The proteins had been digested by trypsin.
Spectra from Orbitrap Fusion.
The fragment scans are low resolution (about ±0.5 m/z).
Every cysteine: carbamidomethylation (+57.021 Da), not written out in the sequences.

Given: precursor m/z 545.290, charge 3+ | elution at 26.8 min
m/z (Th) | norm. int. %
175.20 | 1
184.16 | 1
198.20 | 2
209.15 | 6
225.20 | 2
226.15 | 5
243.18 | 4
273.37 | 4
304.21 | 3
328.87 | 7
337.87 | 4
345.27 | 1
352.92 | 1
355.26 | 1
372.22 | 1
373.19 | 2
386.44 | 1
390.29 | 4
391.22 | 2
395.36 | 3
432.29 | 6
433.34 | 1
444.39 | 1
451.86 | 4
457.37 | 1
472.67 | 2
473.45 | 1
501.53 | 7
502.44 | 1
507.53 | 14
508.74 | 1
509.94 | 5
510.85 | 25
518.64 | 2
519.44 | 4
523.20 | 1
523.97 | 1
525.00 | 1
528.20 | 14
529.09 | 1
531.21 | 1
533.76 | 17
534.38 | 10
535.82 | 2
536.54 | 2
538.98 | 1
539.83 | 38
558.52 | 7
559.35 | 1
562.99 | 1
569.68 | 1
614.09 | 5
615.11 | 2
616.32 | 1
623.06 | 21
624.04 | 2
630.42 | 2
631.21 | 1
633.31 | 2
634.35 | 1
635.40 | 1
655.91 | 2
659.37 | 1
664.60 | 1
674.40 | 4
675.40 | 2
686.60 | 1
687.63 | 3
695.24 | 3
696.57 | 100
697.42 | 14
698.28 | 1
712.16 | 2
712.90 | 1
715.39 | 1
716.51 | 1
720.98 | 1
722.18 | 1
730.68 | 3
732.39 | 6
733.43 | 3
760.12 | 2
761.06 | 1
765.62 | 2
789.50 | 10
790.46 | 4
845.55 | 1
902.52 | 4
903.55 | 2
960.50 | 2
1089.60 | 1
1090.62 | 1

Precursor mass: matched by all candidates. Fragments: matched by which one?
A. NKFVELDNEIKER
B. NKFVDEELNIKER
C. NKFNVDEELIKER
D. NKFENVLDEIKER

NKFENVLDEIKER, labeled D. Count of matched b and y ions: 17 for A, 14 for B, 11 for C and 24 for D.

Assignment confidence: 0.99
Labelled peaks: 226.15 [b2-NH3]; 243.18 [b2]; 273.37 [y4²⁺]; 304.21 [y2]; 337.87 [y5²⁺]; 373.19 [b3-NH3]; 390.29 [b3]; 395.36 [y6²⁺]; 432.29 [y3]; 433.34 [y3+i]; 451.86 [y7²⁺]; 507.53 [y12³⁺]; 528.20 [y4-NH3]; 529.09 [y4-NH3+i]; 558.52 [y9²⁺]; 623.06 [y10²⁺]; 674.40 [y5]; 675.40 [y5+i]; 696.57 [y11²⁺]; 732.39 [b6]; 733.43 [b6+i]; 789.50 [y6]; 790.46 [y6+i]; 902.52 [y7]; 903.55 [y7+i]